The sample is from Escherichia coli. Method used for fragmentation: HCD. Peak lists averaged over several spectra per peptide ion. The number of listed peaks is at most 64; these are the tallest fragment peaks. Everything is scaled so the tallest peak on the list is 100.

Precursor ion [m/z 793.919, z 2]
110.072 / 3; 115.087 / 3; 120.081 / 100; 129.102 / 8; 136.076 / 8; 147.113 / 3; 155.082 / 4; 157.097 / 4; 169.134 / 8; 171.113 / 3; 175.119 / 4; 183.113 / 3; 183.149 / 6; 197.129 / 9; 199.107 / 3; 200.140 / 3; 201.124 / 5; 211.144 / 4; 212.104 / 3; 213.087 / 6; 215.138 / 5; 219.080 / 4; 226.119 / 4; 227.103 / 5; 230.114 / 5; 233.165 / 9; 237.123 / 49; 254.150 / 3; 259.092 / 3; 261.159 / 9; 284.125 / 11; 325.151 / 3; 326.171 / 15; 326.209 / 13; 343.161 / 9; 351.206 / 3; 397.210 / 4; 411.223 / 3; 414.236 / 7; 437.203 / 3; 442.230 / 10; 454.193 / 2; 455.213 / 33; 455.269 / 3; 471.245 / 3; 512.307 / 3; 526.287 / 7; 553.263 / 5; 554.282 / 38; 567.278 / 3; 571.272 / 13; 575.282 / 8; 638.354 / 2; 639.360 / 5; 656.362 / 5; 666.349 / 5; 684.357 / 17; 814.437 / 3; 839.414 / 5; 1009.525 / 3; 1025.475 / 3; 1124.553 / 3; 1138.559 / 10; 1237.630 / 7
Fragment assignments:
120.08	imm. F
237.12	y2+
554.28	internal PVEEV
455.21	internal PVEE
684.36	b7+
326.17	internal PVE
571.27	b6+
442.23	b5+
1138.56	b11+
197.13	internal PV
343.16	b4+
233.17	internal IF-CO
261.16	internal IF
169.13	internal PV-CO
129.10	internal GV-CO
1237.63	b12+
414.24	a5+
183.15	internal IP-CO
553.26	b6-H2O+
656.36	a7+
666.35	b7-H2O+
157.10	internal GV
211.14	internal IP
171.11	internal LG
259.09	internal EE
325.15	b4-H2O+
1009.53	b10+
471.25	internal EEVI
Candidates:
  GDLGVEIPVEEVIFA, probability 0.99
Matched intensity: 72%
Bond coverage: 8 of 14
Source protein: Pyruvate kinase I (pykF, P0AD61)
Protein positions: 245-259
Organism: Escherichia coli